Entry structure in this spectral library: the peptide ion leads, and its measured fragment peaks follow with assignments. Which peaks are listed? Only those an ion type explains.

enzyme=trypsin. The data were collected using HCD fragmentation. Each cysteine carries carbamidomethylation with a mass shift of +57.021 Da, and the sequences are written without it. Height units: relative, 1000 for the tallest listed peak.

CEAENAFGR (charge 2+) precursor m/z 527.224
-----
[120.081,144] immonium F
[133.043,211] a1
[157.108,67] y1-H2O
[158.092,94] y1-NH3
[175.118,396] y1
[232.139,139] y2
[262.085,402] a2
[290.080,360] b2
[361.116,195] b3
[379.208,148] y3
[450.244,135] y4
[547.260,72] y5-NH3
[564.287,381] y5
[693.330,357] y6
[764.366,1000] y7
[875.405,81] y8-H2O
[893.412,161] y8
-----
Certainty: very strong, 99%

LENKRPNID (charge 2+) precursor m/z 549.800
-----
[212.103,130] int. PN
[215.139,645] a2
[243.133,403] b2
[247.128,62] y2
[325.189,66] int. PNI
[420.221,56] y7-NH3^2
[426.738,233] b7^2
[428.735,710] y7^2
[458.223,224] y4
[483.280,316] b8^2
[484.251,380] y8-H2O^2
[493.255,358] y8^2
[540.795,192] parent-H2O^2
[541.282,246] parent-NH3^2
[614.326,335] y5
[641.374,185] b5
[742.420,330] y6
[835.441,57] b7-NH3
[839.438,161] y7-NH3
[852.465,210] b7
[856.463,1000] y7
[985.504,290] y8
-----
Certainty: very strong, 99%

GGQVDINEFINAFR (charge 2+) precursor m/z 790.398
-----
[120.081,1000] immonium F
[175.119,360] y1
[243.108,662] b3
[507.266,239] y4
[620.346,141] y5
[767.417,336] y6
[896.466,227] y7
[1010.502,613] y8
[1123.581,377] y9
[1238.611,641] y10
[1337.687,212] y11
-----
Certainty: very strong, 99%

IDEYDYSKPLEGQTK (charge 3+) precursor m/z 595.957
-----
[129.102,459] y1-H2O
[136.076,414] immonium Y
[147.113,127] y1
[201.123,321] a2
[216.134,142] int. SK
[217.081,93] int. DE-CO
[229.118,408] b2
[245.076,241] int. DE
[248.160,127] y2
[251.102,73] int. YS
[279.096,93] int. YD
[358.160,101] b3
[386.714,90] y7^2
[390.130,83] int. DEY-H2O
[408.141,96] int. DEY
[433.240,174] y4
[523.168,133] int. DEYD
[562.283,115] y5
[575.808,174] y10^2
[633.323,253] y11^2
[675.372,66] y6
[714.854,291] y12^2
[770.369,200] y13-H2O^2
[772.420,1000] y7
[779.375,343] y13^2
[827.886,81] y14-H2O^2
[836.890,692] y14^2
[900.519,156] y8
[987.545,280] y9
[1150.606,117] y10
[1265.633,123] y11
-----
Certainty: very strong, 99%

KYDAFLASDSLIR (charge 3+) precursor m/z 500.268
-----
[120.081,807] immonium F
[136.075,284] immonium Y
[159.077,98] int. AS
[173.128,172] int. SL-CO
[175.119,421] y1
[201.123,501] int. SL
[203.066,96] int. SD
[288.202,243] y2
[401.284,115] y3
[478.227,209] b4
[488.319,773] y4
[597.299,166] b11-H2O^2
[603.347,498] y5
[625.297,913] b5
[690.378,1000] y6
[710.385,141] a6
[738.381,533] b6
[743.405,238] y7-H2O
[761.415,627] y7
[809.416,142] b7
-----
Certainty: very strong, 99%